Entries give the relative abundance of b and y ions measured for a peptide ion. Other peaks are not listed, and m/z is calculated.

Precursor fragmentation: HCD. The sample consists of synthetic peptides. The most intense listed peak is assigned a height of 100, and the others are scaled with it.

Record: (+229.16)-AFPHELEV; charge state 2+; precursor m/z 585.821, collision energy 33
{247.129, 2%} (y2)
{301.207, 3%} (b1)
{341.697, 44%} (b4(2+))
{406.219, 100%} (b5(2+))
{448.276, 23%} (b2)
{462.761, 29%} (b6(2+))
{527.282, 28%} (b7(2+))
{545.328, 8%} (b3)
{682.387, 9%} (b4)
{811.430, 5%} (b5)

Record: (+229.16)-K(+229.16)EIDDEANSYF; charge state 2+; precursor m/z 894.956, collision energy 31
{166.086, 3%} (y1)
{329.150, 9%} (y2)
{530.308, 61%} (b5(2+))
{587.428, 4%} (b1)
{594.829, 38%} (b6(2+))
{630.348, 38%} (b7(2+))
{687.369, 100%} (b8(2+))
{716.471, 5%} (b2)
{730.885, 86%} (b9(2+))
{812.417, 17%} (b10(2+))
{829.555, 4%} (b3)
{944.582, 9%} (b4)
{1059.609, 17%} (b5)
{1188.651, 15%} (b6)
{1259.688, 15%} (b7)
{1373.731, 15%} (b8)
{1460.763, 8%} (b9)

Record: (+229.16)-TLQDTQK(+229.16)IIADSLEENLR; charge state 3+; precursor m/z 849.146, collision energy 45
{175.119, 72%} (y1)
{288.203, 18%} (y2)
{331.218, 65%} (b1)
{402.246, 33%} (y3)
{444.302, 33%} (b2)
{488.241, 1%} (y8(2+))
{531.289, 33%} (y4)
{572.361, 26%} (b3)
{637.379, 43%} (b7(2+))
{660.331, 7%} (y5)
{687.387, 65%} (b4)
{693.922, 20%} (b8(2+))
{750.464, 10%} (b9(2+))
{773.415, 8%} (y6)
{785.982, 5%} (b10(2+))
{788.435, 14%} (b5)
{815.472, 4%} (y12(2+))
{843.496, 21%} (b11(2+))
{860.447, 100%} (y7)
{879.502, 1%} (y13(2+))
{887.012, 8%} (b12(2+))
{916.494, 20%} (b6)
{930.025, 3%} (y14(2+))
{943.554, 8%} (b13(2+))
{975.474, 12%} (y8)
{1008.075, 2%} (b14(2+))
{1046.511, 21%} (y9)
{1072.596, 2%} (b15(2+))
{1129.618, 2%} (b16(2+))
{1159.595, 22%} (y10)
{1272.679, 13%} (y11)
{1629.937, 2%} (y12)

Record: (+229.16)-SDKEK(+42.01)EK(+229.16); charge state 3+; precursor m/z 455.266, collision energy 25
{280.666, 4%} (b3(2+))
{338.216, 24%} (y3(2+))
{345.187, 4%} (b4(2+))
{376.276, 50%} (y1)
{402.737, 5%} (y4(2+))
{430.240, 36%} (b5(2+))
{494.761, 11%} (b6(2+))
{505.318, 100%} (y2)
{560.324, 19%} (b3)
{675.424, 14%} (y3)
{689.367, 17%} (b4)
{804.466, 2%} (y4)
{859.472, 1%} (b5)

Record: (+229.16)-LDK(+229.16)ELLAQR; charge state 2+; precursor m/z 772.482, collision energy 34
{175.119, 54%} (y1)
{303.178, 8%} (y2)
{343.254, 13%} (b1)
{374.215, 11%} (y3)
{458.281, 41%} (b2)
{472.794, 11%} (b4(2+))
{487.299, 11%} (y4)
{529.337, 14%} (b5(2+))
{543.845, 100%} (y7(2+))
{585.879, 22%} (b6(2+))
{600.383, 30%} (y5)
{601.359, 17%} (y8(2+))
{621.397, 21%} (b7(2+))
{685.426, 25%} (b8(2+))
{729.425, 7%} (y6)
{815.539, 4%} (b3)
{944.582, 12%} (b4)
{1057.666, 7%} (b5)
{1086.683, 20%} (y7)
{1170.750, 9%} (b6)
{1201.710, 7%} (y8)
{1241.787, 6%} (b7)
{1369.846, 15%} (b8)

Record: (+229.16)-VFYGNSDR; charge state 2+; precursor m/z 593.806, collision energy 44
{175.119, 100%} (y1)
{290.146, 7%} (y2)
{329.239, 47%} (b1)
{377.178, 5%} (y3)
{476.307, 40%} (b2)
{491.221, 3%} (y4)
{548.242, 10%} (y5)
{639.370, 14%} (b3)
{696.392, 18%} (b4)
{711.306, 9%} (y6)
{810.435, 9%} (b5)
{858.374, 21%} (y7)
{897.467, 3%} (b6)

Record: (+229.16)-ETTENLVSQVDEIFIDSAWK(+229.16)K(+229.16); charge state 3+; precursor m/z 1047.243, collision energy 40
{359.213, 19%} (b1)
{376.276, 46%} (y1)
{460.260, 13%} (b2)
{539.345, 30%} (y5(2+))
{561.308, 15%} (b3)
{596.858, 4%} (y6(2+))
{653.400, 7%} (y7(2+))
{690.351, 33%} (b4)
{726.934, 6%} (y8(2+))
{733.534, 18%} (y2)
{804.394, 100%} (b5)
{917.478, 82%} (b6)
{919.613, 16%} (y3)
{990.650, 8%} (y4)
{1016.546, 44%} (b7)
{1077.682, 22%} (y5)
{1103.578, 16%} (b8)
{1192.709, 24%} (y6)
{1231.637, 6%} (b9)
{1305.793, 9%} (y7)
{1452.861, 9%} (y8)